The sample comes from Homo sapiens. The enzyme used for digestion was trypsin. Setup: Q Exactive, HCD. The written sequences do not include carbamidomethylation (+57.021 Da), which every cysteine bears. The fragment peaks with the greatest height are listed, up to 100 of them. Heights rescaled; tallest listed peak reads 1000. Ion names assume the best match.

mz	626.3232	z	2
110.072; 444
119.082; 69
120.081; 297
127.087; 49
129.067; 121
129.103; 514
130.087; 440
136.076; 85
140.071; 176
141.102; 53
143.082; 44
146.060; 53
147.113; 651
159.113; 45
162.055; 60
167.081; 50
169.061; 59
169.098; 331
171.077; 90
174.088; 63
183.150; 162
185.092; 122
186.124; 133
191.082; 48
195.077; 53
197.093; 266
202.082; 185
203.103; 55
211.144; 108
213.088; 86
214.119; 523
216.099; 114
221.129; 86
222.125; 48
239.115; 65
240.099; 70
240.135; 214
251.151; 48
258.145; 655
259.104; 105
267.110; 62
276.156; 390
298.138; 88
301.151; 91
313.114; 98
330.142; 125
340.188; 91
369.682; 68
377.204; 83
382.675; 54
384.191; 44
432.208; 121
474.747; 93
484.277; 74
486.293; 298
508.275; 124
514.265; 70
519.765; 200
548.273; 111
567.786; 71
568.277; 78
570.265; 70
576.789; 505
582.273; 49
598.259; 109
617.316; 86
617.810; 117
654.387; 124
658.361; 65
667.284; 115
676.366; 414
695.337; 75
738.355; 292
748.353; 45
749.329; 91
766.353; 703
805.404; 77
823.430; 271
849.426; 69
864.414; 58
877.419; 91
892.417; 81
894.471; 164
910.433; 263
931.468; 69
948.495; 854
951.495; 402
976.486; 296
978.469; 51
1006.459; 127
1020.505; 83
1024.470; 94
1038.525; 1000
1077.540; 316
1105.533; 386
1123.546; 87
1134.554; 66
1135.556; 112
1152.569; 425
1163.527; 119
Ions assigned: no ion series assigned
Match: unassigned